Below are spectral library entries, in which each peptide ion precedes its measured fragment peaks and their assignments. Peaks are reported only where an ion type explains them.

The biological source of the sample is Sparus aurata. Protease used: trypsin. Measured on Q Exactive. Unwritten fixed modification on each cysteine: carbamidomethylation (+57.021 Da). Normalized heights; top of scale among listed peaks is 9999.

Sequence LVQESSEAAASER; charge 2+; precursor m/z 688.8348
1164.508;4096 <y11>
1147.484;2566 <y11-NH3>
1036.450;7265 <y10>
907.409;9120 <y9>
889.398;1034 <y9-H2O>
820.377;6337 <y8>
733.346;3257 <y7>
604.302;8852 <y6>
573.753;8944 <y11-H2O++>
533.266;5219 <y5>
462.229;4502 <y4>
391.193;2341 <y3>
345.140;673 <internal QES>
341.217;2995 <b3>
258.108;3942 <internal QE>
240.097;1473 <internal QE-H2O>
230.113;2119 <internal AAS>
228.134;1539 <internal VQ>
213.159;4951 <b2>
212.103;856 <internal AAS-H2O>
185.164;9999 <a2>
175.119;2883 <y1>
112.087;762 <R-NH3 immonium>
101.071;7538 <Q immonium>
Conf.: very high

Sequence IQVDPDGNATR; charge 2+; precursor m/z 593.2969
944.445;1398 <y9>
845.370;913 <y8>
730.347;5494 <y7>
527.746;898 <y10-H2O++>
518.267;1689 <y5>
365.676;602 <y7++>
242.149;4447 <b2>
225.123;1366 <b2-NH3>
175.119;446 <y1>
101.071;1263 <Q immonium>
86.097;9999 <L/I immonium>
84.045;1412 <Q-NH3 immonium>
Conf.: very high